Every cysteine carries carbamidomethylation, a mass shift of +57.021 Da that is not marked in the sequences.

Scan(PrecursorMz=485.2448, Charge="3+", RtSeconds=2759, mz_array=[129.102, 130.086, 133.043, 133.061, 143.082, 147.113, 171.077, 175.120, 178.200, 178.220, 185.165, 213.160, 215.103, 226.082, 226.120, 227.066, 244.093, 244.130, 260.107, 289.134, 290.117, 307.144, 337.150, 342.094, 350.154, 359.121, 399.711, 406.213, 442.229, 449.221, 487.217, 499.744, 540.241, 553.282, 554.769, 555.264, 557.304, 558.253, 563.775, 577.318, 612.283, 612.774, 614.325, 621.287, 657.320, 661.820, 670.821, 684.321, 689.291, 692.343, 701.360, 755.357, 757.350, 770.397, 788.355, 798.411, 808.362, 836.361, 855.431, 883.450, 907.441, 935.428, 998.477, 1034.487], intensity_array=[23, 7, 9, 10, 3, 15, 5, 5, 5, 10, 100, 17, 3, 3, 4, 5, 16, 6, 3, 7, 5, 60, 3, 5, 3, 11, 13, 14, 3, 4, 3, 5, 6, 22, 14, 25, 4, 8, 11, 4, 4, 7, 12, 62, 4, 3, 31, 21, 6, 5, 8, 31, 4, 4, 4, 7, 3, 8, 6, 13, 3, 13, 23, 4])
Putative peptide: LVDQDKAMFVCK
Chance of being right: 0.99
Monoisotopic mass: 1452.7105 Da
Mass error: +1.4 ppm
Explained intensity: 76%
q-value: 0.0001
Measured neutral mass: 1452.713 Da
Order taken from the database: none
Assignments: 129.102 (y1-H2O), 130.086 (y1-NH3), 133.043 (imm C(cam)), 147.113 (y1), 185.165 (a2), 213.160 (b2), 215.103 (internal-VD), 244.093 (internal-DQ), 244.130 (internal-DK), 260.107 (internal-VC), 289.134 (y2-H2O), 290.117 (y2-NH3), 307.144 (y2), 350.154 (internal-AMF), 359.121 (internal-DQD), 406.213 (y3), 442.229 (y7 2+), 449.221 (internal-AMFV), 487.217 (internal-DQDK), 499.744 (y8 2+), 553.282 (y4), 554.769 (y9-H2O 2+), 555.264 (y9-NH3 2+), 563.775 (y9 2+), 612.283 (y10-H2O 2+), 612.774 (y10-NH3 2+), 621.287 (y10 2+), 661.820 (y11-H2O 2+), 670.821 (y11 2+), 684.321 (y5), 755.357 (y6), 883.450 (y7), 998.477 (y8)

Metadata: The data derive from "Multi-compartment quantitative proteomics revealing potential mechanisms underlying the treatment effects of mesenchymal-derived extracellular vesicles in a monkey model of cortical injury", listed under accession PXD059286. The sample derives from Macaca mulatta. Sample details: material: depleted plasma; health: cortical injury of primary motor cortex; time: 14 days after injury (before second infusion). The protein sample was treated with trypsin for digestion. Run on Orbitrap Fusion Lumos, fragmented with HCD.